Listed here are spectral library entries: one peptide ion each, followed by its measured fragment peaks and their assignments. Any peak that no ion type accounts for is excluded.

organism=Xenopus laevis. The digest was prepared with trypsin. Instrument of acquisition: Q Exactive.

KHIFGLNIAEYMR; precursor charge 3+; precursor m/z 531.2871
110.072 45 imm H
120.081 100 imm F
136.076 84 imm Y
143.118 13 GL-CO internal
158.092 14 y1-NH3
171.113 8 GL internal
175.119 61 y1
177.101 17 FG-CO internal
200.139 23 LN-CO internal
205.097 11 FG internal
228.134 8 LN internal
251.150 9 HI internal
266.161 9 b2
289.133 12 y2-NH3
379.244 8 b3
452.199 10 y3-NH3
469.223 39 y3
598.265 43 y4
669.302 60 y5
782.389 9 y6
810.462 13 b7
Posterior probability: 99%